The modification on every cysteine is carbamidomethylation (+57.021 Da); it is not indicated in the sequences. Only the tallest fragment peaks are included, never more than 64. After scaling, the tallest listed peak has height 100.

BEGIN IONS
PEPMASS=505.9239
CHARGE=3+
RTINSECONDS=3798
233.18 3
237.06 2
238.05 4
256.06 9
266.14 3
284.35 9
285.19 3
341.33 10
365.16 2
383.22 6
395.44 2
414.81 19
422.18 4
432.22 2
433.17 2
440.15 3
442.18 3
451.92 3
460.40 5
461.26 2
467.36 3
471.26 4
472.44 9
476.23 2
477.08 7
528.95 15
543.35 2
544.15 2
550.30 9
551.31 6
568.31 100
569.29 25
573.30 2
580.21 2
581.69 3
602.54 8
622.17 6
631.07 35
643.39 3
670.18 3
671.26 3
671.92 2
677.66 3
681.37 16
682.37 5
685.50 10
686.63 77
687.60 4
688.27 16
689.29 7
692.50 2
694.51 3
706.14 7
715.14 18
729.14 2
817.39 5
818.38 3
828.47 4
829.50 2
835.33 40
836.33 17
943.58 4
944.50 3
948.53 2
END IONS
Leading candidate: SGE[Dehydrated]GFIDFIGQVHK (confidence 0.85)
Modified residues: dehydration on E3
Mass error: -1.3 ppm
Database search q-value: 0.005
Precursor neutral mass: 1514.750 Da
Order not fixed by the main ion series: G10-Q11, V12-H13
What each peak is:
ion	m/z
b3-H2O	238.05
b3	256.06
y2-H2O	266.14
y6++	341.33
y3	383.22
y7++	414.81
b5-H2O	442.18
y8++	472.44
y9++	528.95
y5-H2O	550.30
y5	568.31
y5 13C	569.29
b6	573.30
y10++	602.54
y11++	631.07
y6	681.37
y6 13C	682.37
b13++	685.50
y12++	686.63
b7	688.27
b7 13C	689.29
y13++	715.14
y7	828.47
y7 13C	829.50
b8	835.33
b8 13C	836.33
y8	943.58
y8 13C	944.50

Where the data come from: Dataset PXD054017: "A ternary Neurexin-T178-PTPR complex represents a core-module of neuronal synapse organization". Species listed for the study: Mus musculus and Rattus norvegicus. Recorded for this sample: material: brain membrane fraction; treatment: affinity purification with anti-PTPRS; method: Orbitrap Elite, CID top10. Digestion enzyme: trypsin. Peptide fragmentation: CID. Expect fragment mass errors of up to 0.5 m/z.